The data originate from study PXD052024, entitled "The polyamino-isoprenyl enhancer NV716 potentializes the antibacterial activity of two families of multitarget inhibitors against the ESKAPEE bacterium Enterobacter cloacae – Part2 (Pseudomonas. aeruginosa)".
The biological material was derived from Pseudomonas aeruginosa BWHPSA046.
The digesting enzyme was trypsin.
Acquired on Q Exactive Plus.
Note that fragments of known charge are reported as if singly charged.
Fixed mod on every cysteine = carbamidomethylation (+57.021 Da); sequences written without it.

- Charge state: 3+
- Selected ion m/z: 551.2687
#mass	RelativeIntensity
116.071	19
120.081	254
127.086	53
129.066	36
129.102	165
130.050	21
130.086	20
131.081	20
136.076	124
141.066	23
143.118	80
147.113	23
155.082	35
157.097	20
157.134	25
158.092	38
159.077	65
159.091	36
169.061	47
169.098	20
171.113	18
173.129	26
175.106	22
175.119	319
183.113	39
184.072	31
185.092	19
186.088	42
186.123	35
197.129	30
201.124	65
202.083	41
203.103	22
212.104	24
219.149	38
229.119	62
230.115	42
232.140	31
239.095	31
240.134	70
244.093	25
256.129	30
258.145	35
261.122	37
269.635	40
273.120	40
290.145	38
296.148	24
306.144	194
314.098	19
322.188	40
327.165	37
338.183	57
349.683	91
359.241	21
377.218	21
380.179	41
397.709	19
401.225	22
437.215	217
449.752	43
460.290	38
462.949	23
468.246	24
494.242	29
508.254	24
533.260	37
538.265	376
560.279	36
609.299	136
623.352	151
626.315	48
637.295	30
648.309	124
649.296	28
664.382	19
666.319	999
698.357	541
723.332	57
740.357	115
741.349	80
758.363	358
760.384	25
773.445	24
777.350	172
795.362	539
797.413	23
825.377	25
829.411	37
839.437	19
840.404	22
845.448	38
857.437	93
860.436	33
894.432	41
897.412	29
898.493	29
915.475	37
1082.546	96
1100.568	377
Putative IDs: {"EKVEASNVEGATFDR": 0.99}
Modifications: none; Theoretical neutral mass: 1650.7849 Da; Mass error: -0.4 ppm; Matched intensity: 56%; Cleavages seen: 10 of 14; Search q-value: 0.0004; Protein match: Universal stress protein (ALP65_03397, A0A069Q7U2); Organism: Pseudomonas aeruginosa; Order not shown by the fragments: V3-N7
Assigned peaks:
- F immonium, 120.081
- internal GA, 129.066
- internal AS-CO, 131.081
- internal AS-H2O, 141.066
- y1-NH3, 158.092
- internal AS, 159.077
- y1, 175.119
- internal SN-H2O, 184.072
- internal VE-CO, 201.124
- internal SN, 202.083
- internal GAT-H2O, 212.104
- internal VE, 229.119
- internal GAT, 230.115
- b2-H2O, 240.134
- b2, 258.145
- y4-NH3++, 261.122
- y4++, 269.635
- y2-NH3, 273.120
- y2, 290.145
- y5-H2O++, 296.148
- y3, 437.215
- b4-H2O, 468.246
- y14+++, 508.254
- y4, 538.265
- y5, 609.299
- b6-H2O, 626.315
- y6-NH3, 649.296
- y6, 666.319
- b7-H2O, 740.357
- b7-NH3, 741.349
- b7, 758.363
- y7-H2O, 777.350
- y7, 795.362
- b8-NH3, 840.404
- b8, 857.437
- y8, 894.432